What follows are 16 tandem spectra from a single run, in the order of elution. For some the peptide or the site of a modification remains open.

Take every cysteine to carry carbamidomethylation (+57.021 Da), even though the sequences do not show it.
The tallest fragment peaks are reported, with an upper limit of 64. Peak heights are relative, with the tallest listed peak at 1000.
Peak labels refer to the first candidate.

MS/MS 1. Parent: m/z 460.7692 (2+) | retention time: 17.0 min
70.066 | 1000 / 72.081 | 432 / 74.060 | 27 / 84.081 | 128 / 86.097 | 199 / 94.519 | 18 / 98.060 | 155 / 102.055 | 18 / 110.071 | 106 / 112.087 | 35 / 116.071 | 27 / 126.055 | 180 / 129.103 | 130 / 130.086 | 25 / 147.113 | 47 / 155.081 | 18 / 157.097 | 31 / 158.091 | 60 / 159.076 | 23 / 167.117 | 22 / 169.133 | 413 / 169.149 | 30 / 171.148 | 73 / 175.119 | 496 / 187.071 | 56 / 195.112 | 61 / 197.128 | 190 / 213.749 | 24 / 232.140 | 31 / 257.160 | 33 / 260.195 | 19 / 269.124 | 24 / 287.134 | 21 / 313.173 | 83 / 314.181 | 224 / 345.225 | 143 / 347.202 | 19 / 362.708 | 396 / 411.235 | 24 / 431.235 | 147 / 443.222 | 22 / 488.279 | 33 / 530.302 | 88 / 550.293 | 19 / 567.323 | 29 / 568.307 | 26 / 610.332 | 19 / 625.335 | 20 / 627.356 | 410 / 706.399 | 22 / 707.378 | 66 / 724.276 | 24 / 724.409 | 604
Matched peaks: 175.119 y1, 431.235 y4, 530.302 y5, 627.356 y6, 314.181 y6 2+, 724.409 y7, 362.708 y7 2+, 411.235 y8 2+, 197.128 b2, 158.091 y1-NH3, 610.332 y6-NH3, 707.378 y7-NH3, 169.133 a2, 129.103 internal VG-CO, 157.097 internal VG, 167.117 internal PP-CO, 195.112 internal PP, 70.066 Imm-P, 72.081 Imm-V, 112.087 Imm-R-NH3
Possible sequences:
1) VPPPVGAQR [95%]
Molecular formula: C41H69N13O11 | Calculated monoisotopic mass: 919.5240 Da | Precursor error: -0.1 ppm | Bond coverage: 6 of 8

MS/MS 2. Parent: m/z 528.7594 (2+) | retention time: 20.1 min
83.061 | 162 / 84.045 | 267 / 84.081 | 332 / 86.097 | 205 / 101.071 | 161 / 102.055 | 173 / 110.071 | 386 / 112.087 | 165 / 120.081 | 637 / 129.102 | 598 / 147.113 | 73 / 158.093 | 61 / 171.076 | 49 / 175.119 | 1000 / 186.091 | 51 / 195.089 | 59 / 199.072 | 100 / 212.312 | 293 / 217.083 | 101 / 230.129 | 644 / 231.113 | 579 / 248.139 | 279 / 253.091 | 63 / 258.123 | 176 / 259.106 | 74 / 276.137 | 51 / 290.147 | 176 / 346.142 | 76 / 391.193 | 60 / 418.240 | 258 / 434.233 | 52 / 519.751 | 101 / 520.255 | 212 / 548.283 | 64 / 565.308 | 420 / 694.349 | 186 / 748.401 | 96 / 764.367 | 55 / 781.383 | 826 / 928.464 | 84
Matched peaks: 175.119 y1, 290.147 y2, 418.240 y3, 781.383 y6, 391.193 y6 2+, 928.464 y7, 276.137 b2, 158.093 y1-NH3, 764.367 y6-NH3, 258.123 b2-H2O, 259.106 b2-NH3, 101.071 a1, 248.139 a2, 519.751 precursor-H2O 2+, 520.255 precursor-NH3 2+, 84.045 Imm-E-H2O, 84.081 Imm-K-NH3, 102.055 Imm-E, 112.087 Imm-R-NH3, 120.081 Imm-F
Possible sequences:
1) QFAEYKDR [75%]

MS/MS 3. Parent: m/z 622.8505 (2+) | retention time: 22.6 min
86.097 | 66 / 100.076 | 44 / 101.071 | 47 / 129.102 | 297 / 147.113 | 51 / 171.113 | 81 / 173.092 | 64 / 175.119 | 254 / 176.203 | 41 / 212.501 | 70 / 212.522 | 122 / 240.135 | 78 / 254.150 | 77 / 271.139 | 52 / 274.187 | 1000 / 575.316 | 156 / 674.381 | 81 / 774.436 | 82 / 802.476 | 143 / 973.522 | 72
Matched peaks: 175.119 y1, 274.187 y2, 575.316 y5, 674.381 y6, 802.476 y7, 171.113 b2, 86.097 Imm-L/I, 101.071 Imm-Q
Possible sequences:
1) LGGSQKVSVDVR [95%]
Molecular formula: C52H93N17O18 | Calculated monoisotopic mass: 1243.6884 Da | Precursor error: -1.6 ppm | Bond coverage: 6 of 11

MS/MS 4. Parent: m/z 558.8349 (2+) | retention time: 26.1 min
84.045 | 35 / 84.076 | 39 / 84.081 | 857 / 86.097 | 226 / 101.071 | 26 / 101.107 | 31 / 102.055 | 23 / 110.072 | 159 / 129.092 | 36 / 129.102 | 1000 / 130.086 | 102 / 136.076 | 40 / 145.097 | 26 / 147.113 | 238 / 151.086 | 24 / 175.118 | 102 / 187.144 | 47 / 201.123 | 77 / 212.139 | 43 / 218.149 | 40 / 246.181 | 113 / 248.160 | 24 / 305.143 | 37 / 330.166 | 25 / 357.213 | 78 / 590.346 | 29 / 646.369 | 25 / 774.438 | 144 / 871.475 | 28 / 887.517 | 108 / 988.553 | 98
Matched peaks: none made
Possible sequences: unidentified

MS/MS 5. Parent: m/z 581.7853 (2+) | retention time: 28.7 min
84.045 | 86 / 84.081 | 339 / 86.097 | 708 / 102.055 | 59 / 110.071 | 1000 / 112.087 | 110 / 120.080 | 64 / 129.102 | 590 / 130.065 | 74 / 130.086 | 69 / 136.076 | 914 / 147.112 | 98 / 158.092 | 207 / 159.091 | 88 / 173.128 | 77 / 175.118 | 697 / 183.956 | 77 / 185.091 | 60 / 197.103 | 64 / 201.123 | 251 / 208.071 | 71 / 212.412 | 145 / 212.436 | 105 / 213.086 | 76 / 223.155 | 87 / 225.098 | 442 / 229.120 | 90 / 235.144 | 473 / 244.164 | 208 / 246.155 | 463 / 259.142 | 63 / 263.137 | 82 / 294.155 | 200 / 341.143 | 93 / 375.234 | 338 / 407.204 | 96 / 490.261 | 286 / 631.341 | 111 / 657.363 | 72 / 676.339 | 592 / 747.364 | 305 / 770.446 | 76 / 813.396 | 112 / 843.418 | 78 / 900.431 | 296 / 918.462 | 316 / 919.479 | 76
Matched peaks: 175.118 y1, 375.234 y3, 490.261 y4, 676.339 y5, 813.396 y6, 407.204 y6 2+, 900.431 y7, 263.137 b2, 158.092 y1-NH3, 259.142 y2-NH3, 235.144 a2, 173.128 internal VT-CO, 197.103 internal SH-CO, 201.123 internal VT, 225.098 internal SH, 110.071 Imm-H, 112.087 Imm-R-NH3, 136.076 Imm-Y, 159.091 Imm-W
Possible sequences:
1) YVSHWDVTR [95%]
Molecular formula: C53H75N15O15 | Calculated monoisotopic mass: 1161.5567 Da | Precursor error: -0.6 ppm | Bond coverage: 6 of 8

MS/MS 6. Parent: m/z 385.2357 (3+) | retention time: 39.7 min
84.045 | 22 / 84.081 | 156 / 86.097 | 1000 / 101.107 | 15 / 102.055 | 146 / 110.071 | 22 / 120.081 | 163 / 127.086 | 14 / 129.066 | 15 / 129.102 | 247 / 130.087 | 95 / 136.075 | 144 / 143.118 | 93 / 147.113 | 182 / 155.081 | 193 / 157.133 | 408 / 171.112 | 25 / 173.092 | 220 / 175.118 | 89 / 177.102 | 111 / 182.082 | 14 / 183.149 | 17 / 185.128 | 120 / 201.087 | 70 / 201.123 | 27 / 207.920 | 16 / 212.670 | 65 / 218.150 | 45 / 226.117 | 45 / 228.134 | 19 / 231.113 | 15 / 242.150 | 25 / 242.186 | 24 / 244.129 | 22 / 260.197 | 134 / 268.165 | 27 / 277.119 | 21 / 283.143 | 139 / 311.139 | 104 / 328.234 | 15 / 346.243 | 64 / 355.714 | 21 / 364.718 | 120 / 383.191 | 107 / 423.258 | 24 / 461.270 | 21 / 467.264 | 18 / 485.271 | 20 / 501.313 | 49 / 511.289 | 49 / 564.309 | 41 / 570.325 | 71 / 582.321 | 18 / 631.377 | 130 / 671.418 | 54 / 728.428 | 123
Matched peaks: 147.113 y1, 218.150 y2, 346.243 y3, 461.270 y4, 631.377 y6, 728.428 y7, 364.718 y7 2+, 185.128 b2, 129.102 y1-H2O, 130.087 y1-NH3, 201.123 y2-NH3, 328.234 y3-H2O, 355.714 y7-H2O 2+, 157.133 a2, 127.086 internal PG-CO, 129.066 internal AG, 143.118 internal GL-CO, 155.081 internal PG, 171.112 internal GL, 242.150 internal LAG, 244.129 internal DK, 268.165 internal GLP, 383.191 internal PGID, 511.289 internal PGIDK, 582.321 internal PGIDKA, 84.081 Imm-K-NH3, 86.097 Imm-L/I, 101.107 Imm-K
Possible sequences:
1) ALAGLPGIDKAK [95%]
Molecular formula: C52H92N14O15 | Calculated monoisotopic mass: 1152.6867 Da | Precursor error: -1.2 ppm | Bond coverage: 7 of 11

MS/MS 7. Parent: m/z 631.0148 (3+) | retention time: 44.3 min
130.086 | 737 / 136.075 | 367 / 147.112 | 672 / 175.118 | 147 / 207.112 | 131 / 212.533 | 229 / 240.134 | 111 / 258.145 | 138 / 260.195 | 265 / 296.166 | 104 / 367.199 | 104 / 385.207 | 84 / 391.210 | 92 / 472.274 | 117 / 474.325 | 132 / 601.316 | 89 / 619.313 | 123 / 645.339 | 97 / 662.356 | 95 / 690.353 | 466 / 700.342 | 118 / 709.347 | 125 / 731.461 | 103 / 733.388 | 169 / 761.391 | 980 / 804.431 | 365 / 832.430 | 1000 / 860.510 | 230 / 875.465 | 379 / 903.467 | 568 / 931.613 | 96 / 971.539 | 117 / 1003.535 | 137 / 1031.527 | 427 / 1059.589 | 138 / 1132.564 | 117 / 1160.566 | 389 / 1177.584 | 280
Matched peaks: none made
Possible sequences: none found

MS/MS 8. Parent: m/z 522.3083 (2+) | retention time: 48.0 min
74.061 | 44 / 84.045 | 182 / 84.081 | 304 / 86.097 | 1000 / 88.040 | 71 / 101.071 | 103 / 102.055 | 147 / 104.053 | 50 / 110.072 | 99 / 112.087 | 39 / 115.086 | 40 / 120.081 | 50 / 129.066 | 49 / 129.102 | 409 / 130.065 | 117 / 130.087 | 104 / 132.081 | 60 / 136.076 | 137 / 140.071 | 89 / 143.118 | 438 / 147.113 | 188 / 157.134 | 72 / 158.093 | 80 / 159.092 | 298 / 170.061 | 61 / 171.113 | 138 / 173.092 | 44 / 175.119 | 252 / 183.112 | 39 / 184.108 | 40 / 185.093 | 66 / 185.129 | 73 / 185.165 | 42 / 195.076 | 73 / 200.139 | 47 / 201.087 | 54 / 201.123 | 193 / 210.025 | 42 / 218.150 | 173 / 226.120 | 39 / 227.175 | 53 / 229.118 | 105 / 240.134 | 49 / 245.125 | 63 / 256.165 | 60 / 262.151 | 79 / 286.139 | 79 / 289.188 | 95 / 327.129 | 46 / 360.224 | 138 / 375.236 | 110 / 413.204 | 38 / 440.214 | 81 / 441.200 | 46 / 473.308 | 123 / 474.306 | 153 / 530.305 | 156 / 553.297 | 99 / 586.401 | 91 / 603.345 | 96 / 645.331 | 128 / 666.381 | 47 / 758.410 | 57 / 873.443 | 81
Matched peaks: 147.113 y1, 218.150 y2, 289.188 y3, 360.224 y4, 473.308 y5, 129.102 y1-H2O, 130.087 y1-NH3, 200.139 y2-H2O, 201.123 y2-NH3, 327.129 b3-H2O, 440.214 b4-H2O, 441.200 b4-NH3, 553.297 b5-H2O, 666.381 b6-H2O, 101.071 a1, 256.165 internal IAA, 74.061 Imm-T, 84.045 Imm-Q-NH3, 84.081 Imm-K-NH3, 86.097 Imm-L/I, 88.040 Imm-D
Possible sequences:
1) QTDLLIAAAK [98%]
Molecular formula: C46H82N12O15 | Calculated monoisotopic mass: 1042.6023 Da | Precursor error: -0.2 ppm | Bond coverage: 5 of 9
Another precursor seems to contribute: GIDIDLQNR (2+, m/z 522.28): 171.113 b2, 175.119 y1, 286.139 b3, 530.305 y4, 645.331 y5, 873.443 y7

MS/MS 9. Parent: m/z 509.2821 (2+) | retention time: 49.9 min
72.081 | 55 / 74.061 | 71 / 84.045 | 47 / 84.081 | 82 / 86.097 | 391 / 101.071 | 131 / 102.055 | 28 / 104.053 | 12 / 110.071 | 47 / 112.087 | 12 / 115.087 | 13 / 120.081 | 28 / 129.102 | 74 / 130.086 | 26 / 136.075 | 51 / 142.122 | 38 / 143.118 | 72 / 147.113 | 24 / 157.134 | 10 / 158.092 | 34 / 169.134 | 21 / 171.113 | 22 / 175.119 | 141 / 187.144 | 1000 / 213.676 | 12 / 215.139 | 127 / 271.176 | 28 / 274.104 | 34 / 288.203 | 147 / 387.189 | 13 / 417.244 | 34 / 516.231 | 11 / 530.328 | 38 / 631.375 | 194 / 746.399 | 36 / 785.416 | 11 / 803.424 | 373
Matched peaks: 147.113 y1, 417.244 y5, 803.424 y9, 215.139 b2, 129.102 y1-H2O, 130.086 y1-NH3, 785.416 y9-H2O, 74.061 a1, 187.144 a2, 143.118 internal AV-CO, 171.113 internal AV, 387.189 internal SEAV, 72.081 Imm-V, 84.045 Imm-E-H2O, 84.081 Imm-K-NH3, 86.097 Imm-L/I, 102.055 Imm-E
Possible sequences:
1) TLSEAVAAGAK [50%]

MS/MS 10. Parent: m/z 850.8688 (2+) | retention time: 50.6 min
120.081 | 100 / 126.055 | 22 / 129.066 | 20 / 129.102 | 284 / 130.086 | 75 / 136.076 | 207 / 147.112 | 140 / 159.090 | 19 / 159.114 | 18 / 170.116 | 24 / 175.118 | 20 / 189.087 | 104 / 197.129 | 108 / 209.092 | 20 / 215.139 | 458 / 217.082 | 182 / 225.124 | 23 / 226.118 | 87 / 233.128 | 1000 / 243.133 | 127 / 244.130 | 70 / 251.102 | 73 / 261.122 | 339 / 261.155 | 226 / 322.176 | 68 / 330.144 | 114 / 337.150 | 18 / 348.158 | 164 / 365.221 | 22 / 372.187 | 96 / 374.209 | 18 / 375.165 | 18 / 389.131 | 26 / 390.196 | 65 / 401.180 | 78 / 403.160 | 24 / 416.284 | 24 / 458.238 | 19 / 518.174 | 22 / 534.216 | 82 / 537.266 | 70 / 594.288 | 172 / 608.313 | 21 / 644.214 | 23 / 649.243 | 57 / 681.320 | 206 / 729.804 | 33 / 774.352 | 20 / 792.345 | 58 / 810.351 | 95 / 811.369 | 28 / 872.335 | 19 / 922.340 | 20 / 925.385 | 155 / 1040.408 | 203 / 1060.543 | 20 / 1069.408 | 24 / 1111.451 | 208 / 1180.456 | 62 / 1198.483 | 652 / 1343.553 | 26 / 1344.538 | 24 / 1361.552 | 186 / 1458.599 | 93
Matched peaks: none made
Possible sequences: no confident match

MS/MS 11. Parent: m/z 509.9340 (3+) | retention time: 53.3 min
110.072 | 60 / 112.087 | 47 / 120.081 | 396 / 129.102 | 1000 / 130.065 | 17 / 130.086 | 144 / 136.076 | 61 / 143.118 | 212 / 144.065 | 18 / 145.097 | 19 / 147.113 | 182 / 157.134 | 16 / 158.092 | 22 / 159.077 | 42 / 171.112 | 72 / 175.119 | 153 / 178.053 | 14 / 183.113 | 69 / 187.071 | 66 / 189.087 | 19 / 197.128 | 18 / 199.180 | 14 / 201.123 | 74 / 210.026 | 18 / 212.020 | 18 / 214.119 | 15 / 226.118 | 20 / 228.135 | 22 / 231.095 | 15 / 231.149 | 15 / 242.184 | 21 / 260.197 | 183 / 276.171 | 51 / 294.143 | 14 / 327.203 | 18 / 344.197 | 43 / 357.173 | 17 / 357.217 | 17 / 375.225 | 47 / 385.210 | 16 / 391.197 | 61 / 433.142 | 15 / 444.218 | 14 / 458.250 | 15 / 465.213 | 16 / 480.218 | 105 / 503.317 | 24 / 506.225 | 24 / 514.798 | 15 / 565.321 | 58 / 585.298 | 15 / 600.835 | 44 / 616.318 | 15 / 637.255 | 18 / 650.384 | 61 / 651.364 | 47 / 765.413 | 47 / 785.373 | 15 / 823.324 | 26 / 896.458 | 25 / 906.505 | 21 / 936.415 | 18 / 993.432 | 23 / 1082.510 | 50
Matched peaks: 147.113 y1, 260.197 y2, 375.225 y3, 503.317 y4, 650.384 y5, 765.413 y6, 896.458 y7, 1082.510 y9, 276.171 b2, 129.102 y1-H2O, 130.086 y1-NH3, 242.184 y2-H2O, 357.217 y3-H2O, 158.092 b3-H2O 2+, 228.135 internal GLG, 391.197 internal DFK, 433.142 internal GEMD, 506.225 internal DFKD, 120.081 Imm-F
Possible sequences:
1) FKGLGEMDFKDLK [99%]
Molecular formula: C70H110N16O20S | Calculated monoisotopic mass: 1526.7803 Da | Precursor error: -0.1 ppm | Bond coverage: 9 of 12

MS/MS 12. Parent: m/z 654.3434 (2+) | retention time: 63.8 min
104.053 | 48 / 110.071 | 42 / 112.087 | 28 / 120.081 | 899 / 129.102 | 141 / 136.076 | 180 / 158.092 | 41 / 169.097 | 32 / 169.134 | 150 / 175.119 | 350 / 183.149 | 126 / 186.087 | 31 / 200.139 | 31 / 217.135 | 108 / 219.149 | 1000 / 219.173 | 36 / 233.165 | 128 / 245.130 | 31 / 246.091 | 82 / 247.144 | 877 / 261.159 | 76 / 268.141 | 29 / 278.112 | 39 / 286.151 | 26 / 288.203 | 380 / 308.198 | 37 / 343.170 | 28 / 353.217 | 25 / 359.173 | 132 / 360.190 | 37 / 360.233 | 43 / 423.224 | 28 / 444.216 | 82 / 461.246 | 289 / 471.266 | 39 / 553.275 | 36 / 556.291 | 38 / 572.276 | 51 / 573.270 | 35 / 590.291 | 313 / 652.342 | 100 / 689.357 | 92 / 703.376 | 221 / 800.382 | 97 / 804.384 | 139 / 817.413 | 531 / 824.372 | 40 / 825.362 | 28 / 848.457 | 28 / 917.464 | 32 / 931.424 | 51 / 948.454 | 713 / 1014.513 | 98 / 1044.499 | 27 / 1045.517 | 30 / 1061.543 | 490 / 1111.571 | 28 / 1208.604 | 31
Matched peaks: none made
Possible sequences: unidentified
Part of the spectrum fits: VKGGYFPVPPIDSAQDIR (3+, m/z 653.68): 175.119 y1, 288.203 y2, 652.342 b6, 689.357 y6, 804.384 y7, 917.464 y8, 1111.571 y10

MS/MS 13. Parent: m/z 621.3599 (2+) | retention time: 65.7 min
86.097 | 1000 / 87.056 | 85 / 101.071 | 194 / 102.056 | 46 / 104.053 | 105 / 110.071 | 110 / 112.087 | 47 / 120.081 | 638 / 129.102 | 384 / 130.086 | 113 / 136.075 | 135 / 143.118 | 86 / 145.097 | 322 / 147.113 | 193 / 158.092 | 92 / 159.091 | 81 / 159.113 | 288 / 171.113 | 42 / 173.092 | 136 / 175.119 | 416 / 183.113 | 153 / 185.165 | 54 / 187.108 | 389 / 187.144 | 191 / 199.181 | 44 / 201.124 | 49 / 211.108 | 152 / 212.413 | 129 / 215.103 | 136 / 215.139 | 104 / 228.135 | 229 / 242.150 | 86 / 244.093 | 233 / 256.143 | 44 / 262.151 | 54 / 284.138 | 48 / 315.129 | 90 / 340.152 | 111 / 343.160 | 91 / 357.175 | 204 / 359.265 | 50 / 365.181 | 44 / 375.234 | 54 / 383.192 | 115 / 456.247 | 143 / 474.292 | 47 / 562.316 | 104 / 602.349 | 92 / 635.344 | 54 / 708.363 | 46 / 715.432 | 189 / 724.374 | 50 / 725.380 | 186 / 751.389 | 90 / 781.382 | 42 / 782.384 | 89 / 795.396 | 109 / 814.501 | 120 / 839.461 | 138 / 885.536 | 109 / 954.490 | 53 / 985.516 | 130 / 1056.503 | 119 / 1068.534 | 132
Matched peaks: 147.113 y1, 359.265 y3, 474.292 y4, 885.536 y8, 228.135 b2, 357.175 b3, 129.102 y1-H2O, 130.086 y1-NH3, 211.108 b2-NH3, 340.152 b3-NH3, 751.389 b7-NH3, 86.097 Imm-L/I, 87.056 Imm-N, 101.071 Imm-Q, 102.056 Imm-E
Possible sequences:
1) LNEQVLADVIK [70%]

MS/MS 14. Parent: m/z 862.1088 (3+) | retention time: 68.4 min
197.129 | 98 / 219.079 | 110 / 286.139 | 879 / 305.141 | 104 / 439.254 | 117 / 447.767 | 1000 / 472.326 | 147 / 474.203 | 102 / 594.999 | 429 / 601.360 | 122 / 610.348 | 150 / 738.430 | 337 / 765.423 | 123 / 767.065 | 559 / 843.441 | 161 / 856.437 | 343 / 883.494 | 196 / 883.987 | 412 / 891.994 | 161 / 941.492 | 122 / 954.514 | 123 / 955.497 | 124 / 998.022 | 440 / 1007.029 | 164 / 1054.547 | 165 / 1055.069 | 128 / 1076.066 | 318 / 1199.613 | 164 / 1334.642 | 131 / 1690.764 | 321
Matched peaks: 472.326 y4, 601.360 y5, 738.430 y6, 447.767 y7 2+, 610.348 y10 2+, 891.994 y14 2+, 767.065 y19 3+, 286.139 b3, 474.203 b5, 1690.764 b15, 439.254 y7-NH3 2+, 883.494 y14-NH3 2+, 998.022 y16-NH3 2+, 1076.066 y18-NH3 2+, 856.437 precursor-NH3 3+
Possible sequences:
1) GLDMGVNDYLMRPIDRHELLAR [90%]
Molecular formula: C111H182N34O33S2 | Calculated monoisotopic mass: 2583.3050 Da | Precursor error: -0.2 ppm | Bond coverage: 8 of 21

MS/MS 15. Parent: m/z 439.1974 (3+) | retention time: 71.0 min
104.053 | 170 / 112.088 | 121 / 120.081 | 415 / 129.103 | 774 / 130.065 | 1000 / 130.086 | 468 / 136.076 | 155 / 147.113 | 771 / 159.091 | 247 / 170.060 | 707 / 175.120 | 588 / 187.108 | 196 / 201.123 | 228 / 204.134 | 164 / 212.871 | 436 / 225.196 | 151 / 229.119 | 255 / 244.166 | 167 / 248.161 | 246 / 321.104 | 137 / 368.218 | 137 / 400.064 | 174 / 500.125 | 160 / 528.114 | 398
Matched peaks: none made
Possible sequences: no reliable match

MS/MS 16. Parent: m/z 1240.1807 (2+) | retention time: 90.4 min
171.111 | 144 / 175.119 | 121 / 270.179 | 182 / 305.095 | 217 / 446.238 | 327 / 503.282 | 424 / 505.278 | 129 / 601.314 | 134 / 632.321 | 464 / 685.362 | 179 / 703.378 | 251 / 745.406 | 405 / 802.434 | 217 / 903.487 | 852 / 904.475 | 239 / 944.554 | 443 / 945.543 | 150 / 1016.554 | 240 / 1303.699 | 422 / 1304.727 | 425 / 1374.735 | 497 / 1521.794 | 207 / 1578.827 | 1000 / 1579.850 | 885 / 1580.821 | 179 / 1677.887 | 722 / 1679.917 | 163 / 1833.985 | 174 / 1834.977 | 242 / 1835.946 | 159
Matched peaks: none made
Possible sequences: none found

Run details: The sample is from Hyphomicrobium sp. MC8b. The sample: strain: MC8b; material: cells; medium: mineral minimal medium; time: exponential phase; genome: PRJEB40967. The digestion used trypsin. Instrument of acquisition: Q Exactive HF.